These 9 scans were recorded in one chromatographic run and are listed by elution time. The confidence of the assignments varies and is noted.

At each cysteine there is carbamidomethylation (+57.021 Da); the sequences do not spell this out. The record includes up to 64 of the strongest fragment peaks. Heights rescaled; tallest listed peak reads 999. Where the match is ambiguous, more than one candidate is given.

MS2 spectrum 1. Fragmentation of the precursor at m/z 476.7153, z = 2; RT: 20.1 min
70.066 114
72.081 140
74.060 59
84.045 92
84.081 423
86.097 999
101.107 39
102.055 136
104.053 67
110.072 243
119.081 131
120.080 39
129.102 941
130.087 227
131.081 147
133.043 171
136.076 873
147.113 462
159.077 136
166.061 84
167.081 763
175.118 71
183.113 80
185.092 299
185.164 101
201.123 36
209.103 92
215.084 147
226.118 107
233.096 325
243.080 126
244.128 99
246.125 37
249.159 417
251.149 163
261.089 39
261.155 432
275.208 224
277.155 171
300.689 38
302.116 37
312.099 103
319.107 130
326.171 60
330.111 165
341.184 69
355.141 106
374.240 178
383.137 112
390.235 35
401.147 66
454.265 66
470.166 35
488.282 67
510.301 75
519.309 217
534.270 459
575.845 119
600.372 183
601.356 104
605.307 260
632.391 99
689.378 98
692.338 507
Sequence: EMSACINK (prob. 99%)
Molecular formula: C37H65N11O14S2 | Precursor error: +0.7 ppm | Share of listed intensity explained: 50%
Peaks accounted for:
imm E-H2O: 84.045
imm K-NH3: 84.081
imm L/I: 86.097
imm K: 101.107
a1: 102.055
imm M: 104.053
y1-H2O: 129.102
y1-NH3: 130.087
imm C(cam): 133.043
y1: 147.113
a2: 233.096
b2-H2O: 243.080
y2-NH3: 244.128
b2: 261.089
y2: 261.155
int(SAC): 319.107
b3-H2O: 330.111
y3: 374.240
b4-H2O: 401.147
y4: 534.270
y5: 605.307
y6: 692.338

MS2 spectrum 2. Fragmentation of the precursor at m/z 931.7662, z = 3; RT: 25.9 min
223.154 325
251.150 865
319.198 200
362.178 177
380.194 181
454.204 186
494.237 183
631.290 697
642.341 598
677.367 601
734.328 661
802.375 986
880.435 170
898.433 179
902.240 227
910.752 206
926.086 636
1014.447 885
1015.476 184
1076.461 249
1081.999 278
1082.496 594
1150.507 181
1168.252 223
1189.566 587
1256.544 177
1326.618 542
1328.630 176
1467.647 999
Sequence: HLENHPAFTAAHPNNQPDCPPEATK (prob. 99%)
Molecular formula: C120H177N37O39S | Precursor error: +1.5 ppm | Share of listed intensity explained: 85%
Peaks accounted for:
a2: 223.154
b2: 251.150
y3: 319.198
b3-H2O: 362.178
b3: 380.194
int(PNNQ): 454.204
b4: 494.237
b5: 631.290
y6: 642.341
y13 2+: 734.328
y7: 802.375
precursor-NH3 3+: 926.086
y9: 1014.447
b19 2+: 1076.461
y20 2+: 1081.999
y20 2+ 13C: 1082.496
y21 2+: 1150.507
b11: 1189.566
y11: 1256.544
b12: 1326.618
y24 2+: 1328.630
y13: 1467.647

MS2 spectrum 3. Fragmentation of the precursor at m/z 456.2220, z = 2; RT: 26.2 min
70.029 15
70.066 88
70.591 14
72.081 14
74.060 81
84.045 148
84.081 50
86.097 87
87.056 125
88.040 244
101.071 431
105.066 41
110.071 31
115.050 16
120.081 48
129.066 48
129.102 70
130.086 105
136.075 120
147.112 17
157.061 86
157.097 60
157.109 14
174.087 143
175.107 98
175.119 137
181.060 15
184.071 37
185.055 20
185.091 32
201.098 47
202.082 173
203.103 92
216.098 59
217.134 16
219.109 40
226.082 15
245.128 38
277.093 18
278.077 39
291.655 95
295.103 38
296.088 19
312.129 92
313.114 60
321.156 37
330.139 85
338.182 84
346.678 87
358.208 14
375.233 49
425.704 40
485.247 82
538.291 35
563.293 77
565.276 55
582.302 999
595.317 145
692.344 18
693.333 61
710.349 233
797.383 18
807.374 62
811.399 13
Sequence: NSQPFYR (prob. 99%)
Molecular formula: C41H58N12O12 | Precursor error: -0.3 ppm | Share of listed intensity explained: 64%
Peaks accounted for:
imm P: 70.066
imm Q-NH3: 84.045
a1: 87.056
imm Q: 101.071
imm F: 120.081
imm Y: 136.075
y1-H2O: 157.109
a2: 174.087
y1: 175.119
b2-H2O: 184.071
b2-NH3: 185.055
b2: 202.082
int(SQ): 216.098
int(PF-CO): 217.134
int(PF): 245.128
y4 2+: 291.655
b3-H2O: 312.129
b3-NH3: 313.114
y2-NH3: 321.156
b3: 330.139
y2: 338.182
y3: 485.247
y4-NH3: 565.276
y4: 582.302
y5-NH3: 693.333
y5: 710.349
y6: 797.383

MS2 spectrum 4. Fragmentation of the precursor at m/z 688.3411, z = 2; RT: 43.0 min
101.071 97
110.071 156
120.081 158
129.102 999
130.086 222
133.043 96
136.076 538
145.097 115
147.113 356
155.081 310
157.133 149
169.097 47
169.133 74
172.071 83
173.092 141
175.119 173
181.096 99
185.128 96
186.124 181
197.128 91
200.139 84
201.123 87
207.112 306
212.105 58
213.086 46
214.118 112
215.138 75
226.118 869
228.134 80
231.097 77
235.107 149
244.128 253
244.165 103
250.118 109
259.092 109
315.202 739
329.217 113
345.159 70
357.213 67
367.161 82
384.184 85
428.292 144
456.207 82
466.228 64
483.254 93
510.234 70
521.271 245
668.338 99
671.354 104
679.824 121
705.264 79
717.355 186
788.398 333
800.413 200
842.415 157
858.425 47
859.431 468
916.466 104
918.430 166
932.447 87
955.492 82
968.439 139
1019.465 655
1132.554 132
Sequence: ATALCAACELPAK (prob. 99%)
Molecular formula: C57H98N16O19S2 | Precursor error: +3.0 ppm | Share of listed intensity explained: 60%
Peaks accounted for:
y1-H2O: 129.102
y1-NH3: 130.086
imm C(cam): 133.043
a2: 145.097
y1: 147.113
b2-H2O: 155.081
int(AL-CO): 157.133
int(PA): 169.097
b2: 173.092
int(AL): 185.128
y2-H2O: 200.139
y2-NH3: 201.123
b3-H2O: 226.118
b3: 244.128
y3: 315.202
a4: 329.217
int(ALC): 345.159
b4: 357.213
y4: 428.292
y9 2+: 510.234
precursor-NH3 2+: 679.824
y6: 717.355
y7: 788.398
y8-NH3: 842.415
y8: 859.431
y9: 1019.465
y10: 1132.554

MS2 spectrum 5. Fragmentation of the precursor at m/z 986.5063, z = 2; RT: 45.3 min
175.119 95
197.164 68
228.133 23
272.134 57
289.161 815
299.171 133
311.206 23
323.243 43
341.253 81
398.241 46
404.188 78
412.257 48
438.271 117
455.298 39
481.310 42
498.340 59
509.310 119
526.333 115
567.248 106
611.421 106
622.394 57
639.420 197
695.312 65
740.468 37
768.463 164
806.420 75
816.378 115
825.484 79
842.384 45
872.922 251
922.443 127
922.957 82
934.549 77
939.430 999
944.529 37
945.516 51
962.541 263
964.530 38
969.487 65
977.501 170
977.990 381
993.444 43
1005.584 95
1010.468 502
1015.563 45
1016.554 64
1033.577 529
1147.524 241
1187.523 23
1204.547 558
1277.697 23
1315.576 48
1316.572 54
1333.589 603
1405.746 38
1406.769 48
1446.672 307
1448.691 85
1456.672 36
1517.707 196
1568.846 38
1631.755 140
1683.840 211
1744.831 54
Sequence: KVLNAIEGHAPFQYDNR (prob. 99%)
Molecular formula: C88H134N26O26 | Precursor error: +0.9 ppm | Share of listed intensity explained: 92%
Peaks accounted for:
y1: 175.119
int(LN): 228.133
y2-NH3: 272.134
y2: 289.161
int(LNA): 299.171
b3-H2O: 323.243
b3: 341.253
int(VLNA): 398.241
y3: 404.188
int(LNAI): 412.257
b4-NH3: 438.271
b4: 455.298
a5: 498.340
b5-NH3: 509.310
b5: 526.333
y4: 567.248
a6: 611.421
b6-NH3: 622.394
b6: 639.420
y5: 695.312
a7: 740.468
b7: 768.463
y14 2+: 816.378
b8: 825.484
y6: 842.384
y15 2+: 872.922
a9: 934.549
y7: 939.430
b9-H2O: 944.529
b9-NH3: 945.516
b9: 962.541
precursor-H2O 2+: 977.501
precursor-NH3 2+: 977.990
y8-NH3: 993.444
a10: 1005.584
y8: 1010.468
b10-H2O: 1015.563
b10-NH3: 1016.554
b10: 1033.577
y9: 1147.524
y10-NH3: 1187.523
y10: 1204.547
b12: 1277.697
y11-H2O: 1315.576
y11-NH3: 1316.572
y11: 1333.589
b13: 1405.746
y12: 1446.672
y13: 1517.707
y14: 1631.755
b15: 1683.840
y15: 1744.831

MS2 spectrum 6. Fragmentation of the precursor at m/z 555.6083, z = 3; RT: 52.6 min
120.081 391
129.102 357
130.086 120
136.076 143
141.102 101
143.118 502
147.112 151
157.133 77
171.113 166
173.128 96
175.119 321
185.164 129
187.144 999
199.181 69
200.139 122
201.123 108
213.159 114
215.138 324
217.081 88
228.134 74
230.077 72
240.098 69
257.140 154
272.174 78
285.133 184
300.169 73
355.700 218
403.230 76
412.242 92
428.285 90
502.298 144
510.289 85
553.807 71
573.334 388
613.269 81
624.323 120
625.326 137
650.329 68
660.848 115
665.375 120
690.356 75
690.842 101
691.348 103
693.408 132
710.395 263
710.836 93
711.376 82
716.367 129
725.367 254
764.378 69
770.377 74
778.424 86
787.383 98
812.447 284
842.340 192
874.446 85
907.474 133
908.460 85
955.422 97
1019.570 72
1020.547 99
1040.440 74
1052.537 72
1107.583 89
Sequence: HFDGGVNDLHAVLDR (prob. 99%)
Molecular formula: C72H109N23O23 | Precursor error: -2.2 ppm | Share of listed intensity explained: 32%
Peaks accounted for:
imm F: 120.081
y1: 175.119
int(DGG): 230.077
a2: 257.140
b2: 285.133
y6 2+: 355.700
y3: 403.230
y7 2+: 412.242
y4: 502.298
y5: 573.334
b6: 613.269
y12-H2O 2+: 624.323
y13 2+: 690.842
y13 2+ 13C: 691.348
y6: 710.395
y14 2+: 764.378
b8: 842.340
b9: 955.422
y9: 1052.537

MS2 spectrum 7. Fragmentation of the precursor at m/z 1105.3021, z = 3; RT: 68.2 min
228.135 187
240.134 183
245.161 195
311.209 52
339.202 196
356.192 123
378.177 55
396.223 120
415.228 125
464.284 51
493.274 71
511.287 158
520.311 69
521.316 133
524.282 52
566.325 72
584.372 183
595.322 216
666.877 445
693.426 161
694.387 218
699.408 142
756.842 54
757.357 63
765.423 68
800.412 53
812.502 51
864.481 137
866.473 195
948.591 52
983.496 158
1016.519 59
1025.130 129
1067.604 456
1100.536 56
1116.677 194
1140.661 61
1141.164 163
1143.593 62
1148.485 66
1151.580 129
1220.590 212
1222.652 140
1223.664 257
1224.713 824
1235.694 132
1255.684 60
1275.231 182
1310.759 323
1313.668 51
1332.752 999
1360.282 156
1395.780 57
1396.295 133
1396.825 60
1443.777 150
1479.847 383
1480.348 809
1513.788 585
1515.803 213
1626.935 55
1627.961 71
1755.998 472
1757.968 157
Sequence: GVAQPAAVATPAPVVTKPVVQPPAPPTSTPAVLGK (prob. 90%)
Molecular formula: C152H253N39O43 | Precursor error: +1.1 ppm | Share of listed intensity explained: 62%
Peaks accounted for:
b3: 228.135
int(PAA): 240.134
int(PAAV): 339.202
b4: 356.192
int(VAQP): 396.223
int(PAPVV): 464.284
int(PAAVAT): 511.287
b6: 524.282
y6: 584.372
b7: 595.322
y14 2+: 666.877
b8: 694.387
b9: 765.423
b10: 866.473
y11: 1067.604
y23 2+: 1140.661
y25 2+: 1224.713
y13: 1235.694
y26 2+: 1275.231
y27 2+: 1310.759
y14: 1332.752
y28 2+: 1360.282
y15-NH3: 1443.777
y31 2+: 1479.847
y31 2+ 13C: 1480.348
y18: 1755.998

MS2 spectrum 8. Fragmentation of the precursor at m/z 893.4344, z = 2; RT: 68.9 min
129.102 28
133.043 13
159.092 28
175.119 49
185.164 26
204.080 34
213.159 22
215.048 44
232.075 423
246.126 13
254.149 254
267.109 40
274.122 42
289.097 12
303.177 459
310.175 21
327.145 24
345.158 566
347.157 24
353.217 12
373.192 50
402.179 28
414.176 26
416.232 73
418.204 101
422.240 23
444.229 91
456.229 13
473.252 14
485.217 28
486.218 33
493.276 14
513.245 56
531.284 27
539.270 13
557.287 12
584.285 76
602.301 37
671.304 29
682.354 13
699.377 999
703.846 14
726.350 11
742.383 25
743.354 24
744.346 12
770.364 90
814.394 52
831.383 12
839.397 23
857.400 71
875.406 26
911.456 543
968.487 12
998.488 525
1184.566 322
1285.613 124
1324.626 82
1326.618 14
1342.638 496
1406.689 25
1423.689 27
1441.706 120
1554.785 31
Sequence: KWEFIFM[Oxidation]QAEAQNK (prob. 40%); ACLVGTWSPDPAINQR at M+1 (prob. 25%); something else (prob. 35%)
More than one peptide fits the precursor and some of the fragments.
Peaks accounted for (top candidate):
y1-H2O: 129.102
imm W: 159.092
a3: 416.232
b3: 444.229
y7-H2O: 770.364
b7: 998.488
y11-H2O: 1324.626
b10: 1326.618
y11: 1342.638

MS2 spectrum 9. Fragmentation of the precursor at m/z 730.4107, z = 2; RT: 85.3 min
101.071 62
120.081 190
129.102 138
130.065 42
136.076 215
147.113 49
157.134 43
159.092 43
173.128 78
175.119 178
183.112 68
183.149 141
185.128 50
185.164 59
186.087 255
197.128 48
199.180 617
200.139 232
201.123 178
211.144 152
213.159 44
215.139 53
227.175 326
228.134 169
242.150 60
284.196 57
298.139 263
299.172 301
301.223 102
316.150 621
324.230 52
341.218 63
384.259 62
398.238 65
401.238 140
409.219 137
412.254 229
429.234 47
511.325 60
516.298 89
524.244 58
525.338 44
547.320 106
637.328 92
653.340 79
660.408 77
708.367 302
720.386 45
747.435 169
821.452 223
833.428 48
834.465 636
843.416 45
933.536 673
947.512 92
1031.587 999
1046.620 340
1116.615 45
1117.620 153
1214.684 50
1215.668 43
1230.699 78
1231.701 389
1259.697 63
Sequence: LSDLPLIAIDSFR (prob. 99%)
Molecular formula: C67H110N16O20 | Precursor error: -0.9 ppm | Share of listed intensity explained: 36%
Peaks accounted for:
imm F: 120.081
a2: 173.128
y1: 175.119
b2-H2O: 183.112
b2: 201.123
b3-H2O: 298.139
b3: 316.150
int(LPL): 324.230
a4: 401.238
y3: 409.219
b4: 429.234
y9 2+: 516.298
y4: 524.244
y5: 637.328
y6: 708.367
y7: 821.452
y9: 1031.587
y11: 1259.697
Likely co-fragmented peptide: LIGQIVSSITASLR [z=2] - b2 227.175, b3 284.196, b4 412.254, b5 525.338, y5 547.320, y6 660.408, y7 747.435, y8 834.465, y9 933.536, y10 1046.620, y12 1231.701

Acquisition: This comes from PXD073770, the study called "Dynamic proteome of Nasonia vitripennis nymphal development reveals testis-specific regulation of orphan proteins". Sampled organism(s): Nasonia vitripennis. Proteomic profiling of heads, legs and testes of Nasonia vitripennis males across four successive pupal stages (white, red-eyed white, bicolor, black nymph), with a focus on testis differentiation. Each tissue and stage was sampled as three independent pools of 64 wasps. Digestion enzyme: trypsin. Instrument for these spectra: Q Exactive HF.